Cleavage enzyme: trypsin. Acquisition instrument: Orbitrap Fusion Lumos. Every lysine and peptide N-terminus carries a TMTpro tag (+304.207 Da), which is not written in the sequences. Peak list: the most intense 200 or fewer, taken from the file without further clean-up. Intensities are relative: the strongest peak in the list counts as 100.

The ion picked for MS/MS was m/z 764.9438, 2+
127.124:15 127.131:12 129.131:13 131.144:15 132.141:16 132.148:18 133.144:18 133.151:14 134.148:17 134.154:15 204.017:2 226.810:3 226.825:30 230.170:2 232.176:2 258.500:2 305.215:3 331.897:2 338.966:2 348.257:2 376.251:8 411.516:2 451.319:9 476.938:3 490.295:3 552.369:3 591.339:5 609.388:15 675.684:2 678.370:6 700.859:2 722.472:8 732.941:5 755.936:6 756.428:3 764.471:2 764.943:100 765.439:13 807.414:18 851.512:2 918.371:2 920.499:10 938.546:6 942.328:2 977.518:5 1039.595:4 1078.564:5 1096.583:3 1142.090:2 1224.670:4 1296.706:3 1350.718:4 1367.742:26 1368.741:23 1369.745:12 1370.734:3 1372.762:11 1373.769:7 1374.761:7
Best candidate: ANTSEIGTK (confident, 99%)
PTMs: only the fixed ones
Formula: C53[13C]14H115N13[15N]4O22
Calculated monoisotopic mass: 1527.8754 Da
Error: -1.5 ppm
Matched intensity: 69%
Neutral mass: 1527.873 Da
Assigned peaks: reporter = 127.124; reporter = 127.131; reporter = 129.131; reporter = 131.144; reporter = 132.141; reporter = 132.148; reporter = 133.144; reporter = 133.151; reporter = 134.148; reporter = 134.154; tag ion = 305.215; a1 = 348.257; b1 = 376.251; y1 = 451.319; b2 = 490.295; y2 = 552.369; b3 = 591.339; y3 = 609.388; b4 = 678.370; y4 = 722.472; p-H2O++ = 755.936; p-NH3++ = 756.428; p++ = 764.943; p++ M+1 = 765.439; b5 = 807.414; y5 = 851.512; b6 = 920.499; y6 = 938.546; b7 = 977.518; y7 = 1039.595; b8 = 1078.564